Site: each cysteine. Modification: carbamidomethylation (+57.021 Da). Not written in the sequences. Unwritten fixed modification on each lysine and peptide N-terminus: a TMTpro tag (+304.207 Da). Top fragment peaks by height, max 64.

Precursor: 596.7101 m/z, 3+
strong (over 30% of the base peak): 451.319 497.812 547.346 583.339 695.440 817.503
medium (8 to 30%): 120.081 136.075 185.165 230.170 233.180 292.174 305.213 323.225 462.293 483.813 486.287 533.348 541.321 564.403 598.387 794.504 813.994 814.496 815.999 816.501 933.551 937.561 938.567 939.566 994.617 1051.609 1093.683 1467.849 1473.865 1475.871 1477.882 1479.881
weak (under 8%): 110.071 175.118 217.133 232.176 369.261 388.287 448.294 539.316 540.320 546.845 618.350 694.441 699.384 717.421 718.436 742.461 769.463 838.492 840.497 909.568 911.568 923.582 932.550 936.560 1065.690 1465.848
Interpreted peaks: y1 +K at 451.319, y2 +F at 598.387, y3 +P at 695.440, y4 +V at 794.504, y7 +GEA at 1051.609, b1++ +K at 369.261, b3 +GE at 923.582, b3++ at 462.293, b4 +A at 994.617, b4++ at 497.812, b5 +V at 1093.683, b5++ at 547.346, a5 at 1065.690, imm F at 120.081, cleaved tag at 305.213
Peptide: KGEAVPFK (prob. 0.99)
Modified residues: only the fixed ones
Molecular formula: C65[13C]21H141N13[15N]6O20
Calculated monoisotopic mass: 1787.1127 Da
Precursor error: -2.4 ppm
Cleavages seen: 6 of 7
Order taken from the database: G2-E3

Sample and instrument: Sample species: Homo sapiens. The digest was prepared with trypsin. Precursors were fragmented using HCD; instrument: Orbitrap Exploris 480.